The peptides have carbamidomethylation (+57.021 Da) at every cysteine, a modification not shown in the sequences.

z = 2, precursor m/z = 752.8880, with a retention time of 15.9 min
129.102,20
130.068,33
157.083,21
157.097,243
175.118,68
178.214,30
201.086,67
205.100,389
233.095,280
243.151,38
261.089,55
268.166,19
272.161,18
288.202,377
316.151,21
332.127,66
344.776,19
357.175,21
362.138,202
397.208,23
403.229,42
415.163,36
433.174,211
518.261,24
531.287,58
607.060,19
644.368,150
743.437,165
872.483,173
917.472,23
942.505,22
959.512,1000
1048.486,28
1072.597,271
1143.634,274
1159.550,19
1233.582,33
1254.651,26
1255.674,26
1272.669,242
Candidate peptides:
1. TMEAISEVLQDLR (prob. 99%)
Modified residues: none
Mass error: +0.8 ppm
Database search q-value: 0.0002
Neutral mass: 1503.761 Da
Residues the ladder does not order: T1-M2
Assigned peaks:
y1 175.12
y2 288.20
y3 403.23
y4 531.29
y5 644.37
y6 743.44
y7 872.48
y8 959.51
y9 1072.60
y10 1143.63
y11 1272.67
b2 233.10
b3 362.14
b4 433.17
b4-H2O 415.16
a2 205.10
EA internal 201.09
ME internal 261.09
AIS internal 272.16
SEV internal 316.15
MEA internal 332.13
LQD internal 357.18

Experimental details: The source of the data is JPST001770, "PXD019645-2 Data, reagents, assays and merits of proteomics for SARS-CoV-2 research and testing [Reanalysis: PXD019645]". Peptides were produced with trypsin as the protease. Mass spectrometer: Orbitrap Fusion Lumos.